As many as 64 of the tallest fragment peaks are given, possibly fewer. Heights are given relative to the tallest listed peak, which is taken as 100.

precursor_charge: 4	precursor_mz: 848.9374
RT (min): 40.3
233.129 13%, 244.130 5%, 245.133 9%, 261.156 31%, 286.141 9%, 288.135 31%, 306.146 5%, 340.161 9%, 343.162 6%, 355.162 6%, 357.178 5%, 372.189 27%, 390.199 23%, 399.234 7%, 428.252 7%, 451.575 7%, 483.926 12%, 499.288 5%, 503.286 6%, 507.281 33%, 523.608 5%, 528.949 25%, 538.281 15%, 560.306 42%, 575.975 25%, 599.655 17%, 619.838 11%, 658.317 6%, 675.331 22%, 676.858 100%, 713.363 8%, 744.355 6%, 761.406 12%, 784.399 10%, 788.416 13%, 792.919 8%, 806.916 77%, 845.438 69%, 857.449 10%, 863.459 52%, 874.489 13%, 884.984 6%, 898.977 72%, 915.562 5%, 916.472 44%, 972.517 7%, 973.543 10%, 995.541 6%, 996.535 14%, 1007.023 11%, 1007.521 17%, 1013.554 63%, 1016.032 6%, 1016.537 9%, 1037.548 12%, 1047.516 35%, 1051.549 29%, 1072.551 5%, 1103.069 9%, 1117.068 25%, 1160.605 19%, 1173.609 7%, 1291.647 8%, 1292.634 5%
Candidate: RIEVRFPDPGANPYLAFSAMLMAGLDGIENK
Reliability: 99%
Modified residues: none; Theoretical neutral mass: 3391.7057 Da; Mass error: +4.4 ppm; Backbone bonds with an ion: 21 of 30; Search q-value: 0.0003; Order not shown by the fragments: R1-E3, V4-D8, P9-A11, N30-K31
Fragment matches:
233.129 13% (?), 244.130 5% (y2-NH3), 245.133 9% (internal-ML), 261.156 31% (y2), 286.141 9% (internal-GLD), 288.135 31% (internal-AFS-H2O), 306.146 5% (internal-AFS), 340.161 9% (internal-PGAN), 343.162 6% (internal-GLDG), 355.162 6% (?), 357.178 5% (internal-IEN), 372.189 27% (y3-H2O), 390.199 23% (y3), 399.234 7% (b3), 428.252 7% (?), 451.575 7% (b12^3+), 483.926 12% (b13^3+), 499.288 5% (?), 503.286 6% (y4), 507.281 33% (b8^2+), 523.608 5% (?), 528.949 25% (?), 538.281 15% (b14^3+), 560.306 42% (y5), 575.975 25% (b15^3+), 599.655 17% (b16^3+), 619.838 11% (b11^2+), 658.317 6% (?), 675.331 22% (y6), 676.858 100% (b12^2+), 713.363 8% (?), 744.355 6% (?), 761.406 12% (?), 784.399 10% (?), 788.416 13% (y7), 792.919 8% (?), 806.916 77% (b14^2+), 845.438 69% (y8), 857.449 10% (?), 863.459 52% (b15^2+), 874.489 13% (?), 884.984 6% (?), 898.977 72% (b16^2+), 915.562 5% (?), 916.472 44% (y9), 972.517 7% (b17^2+), 973.543 10% (?), 995.541 6% (b8-H2O), 996.535 14% (b8-NH3), 1007.023 11% (b18-H2O^2+), 1007.521 17% (b18-NH3^2+), 1013.554 63% (b8), 1016.032 6% (b18^2+), 1016.537 9% (b18^2+ isotope), 1037.548 12% (?), 1047.516 35% (y10), 1051.549 29% (b19^2+), 1072.551 5% (?), 1103.069 9% (?), 1117.068 25% (b20^2+), 1160.605 19% (y11), 1173.609 7% (b21^2+), 1291.647 8% (y12), 1292.634 5% (?)

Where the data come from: In terms of species, the sample is from Nitrospira moscoviensis. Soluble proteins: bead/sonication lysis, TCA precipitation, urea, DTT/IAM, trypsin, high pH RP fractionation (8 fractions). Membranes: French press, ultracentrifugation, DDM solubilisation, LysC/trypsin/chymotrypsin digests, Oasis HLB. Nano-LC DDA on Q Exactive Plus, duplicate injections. Sample details: strain: M-1; genome: NZ_CP011801.1; material: cells; medium: NOB mineral salts medium with nitrite; setting: membrane bioreactor, steady state; extract: membrane protein fraction (DDM solubilised). Digestion enzyme: trypsin.